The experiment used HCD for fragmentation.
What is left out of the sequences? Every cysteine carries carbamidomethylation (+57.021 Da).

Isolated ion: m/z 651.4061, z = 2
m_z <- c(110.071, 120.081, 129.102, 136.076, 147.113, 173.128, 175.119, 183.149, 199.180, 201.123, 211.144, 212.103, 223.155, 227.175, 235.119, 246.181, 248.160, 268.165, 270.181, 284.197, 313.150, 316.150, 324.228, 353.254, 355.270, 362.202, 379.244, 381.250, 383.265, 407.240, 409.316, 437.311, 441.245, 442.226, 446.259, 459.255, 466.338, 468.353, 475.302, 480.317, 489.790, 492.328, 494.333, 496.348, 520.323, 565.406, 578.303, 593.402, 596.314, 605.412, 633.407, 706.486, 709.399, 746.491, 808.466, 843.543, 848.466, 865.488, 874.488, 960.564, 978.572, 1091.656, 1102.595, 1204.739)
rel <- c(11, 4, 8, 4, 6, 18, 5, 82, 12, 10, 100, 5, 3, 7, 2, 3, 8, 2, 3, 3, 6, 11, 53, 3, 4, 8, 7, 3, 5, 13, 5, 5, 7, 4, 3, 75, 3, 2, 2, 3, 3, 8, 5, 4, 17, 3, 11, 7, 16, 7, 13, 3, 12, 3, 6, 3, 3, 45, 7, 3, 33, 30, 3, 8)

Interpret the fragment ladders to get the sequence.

The precursor is at m/z 651.4061, its charge is 2+, and its neutral mass is 1300.798 Da.

Here is the y series, read from the C-terminus and starting from water plus a proton (19.018):
y1 147.113: +128.095 = K
y2 248.160: +101.047 = T
y3 362.202: +114.042 = N
y4 459.255: +97.053 = P
y5 596.314: +137.059 = H
y6 709.399: +113.085 = L/I
y7 808.466: +99.067 = V
y8 865.488: +57.022 = G
y9 978.572: +113.084 = L/I
y10 1091.656: +113.084 = L/I
y11 1204.739: +113.083 = L/I
Mass difference, last y ion to MH+: 97.07 = P

b-ion series, N-terminus onward, starting at 1.007 (a proton):
b2 211.144: +210.137 = a gap that may be L/I + P (this step gives no order)
b3 324.228: +113.084 = L/I
b4 437.311: +113.083 = L/I
b5 494.333: +57.022 = G
b6 593.402: +99.069 = V
b7 706.486: +113.084 = L/I
b8 843.543: +137.057 = H

The matching peptide is PLLLGVLHPNTK; 1300.787 Da is its calculated mass. Telling L from I takes more than these masses.

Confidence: 90%
Matched peaks: 147.113: y1 +K, 248.160: y2 +T, 362.202: y3 +N, 459.255: y4 +P, 596.314: y5 +H, 709.399: y6 +L, 808.466: y7 +V, 865.488: y8 +G, 978.572: y9 +L, 489.790: y9^2, 1091.656: y10 +L, 1204.739: y11 +L, 211.144: b2 +PL, 324.228: b3 +L, 437.311: b4 +L, 494.333: b5 +G, 593.402: b6 +V, 706.486: b7 +L, 843.543: b8 +H, 129.102: y1-H2O, 441.245: y4-H2O, 442.226: y4-NH3, 578.303: y5-H2O, 848.466: y8-NH3, 960.564: y9-H2O, 183.149: a2, 409.316: a4, 466.338: a5, 565.406: a6, 199.180: int(LL-CO), 212.103: int(PN), 227.175: int(LL), 235.119: int(HP), 270.181: int(LGV), 284.197: int(LLG), 313.150: int(PNT), 383.265: int(LLGV), 407.240: int(GVLH), 110.071: imm. H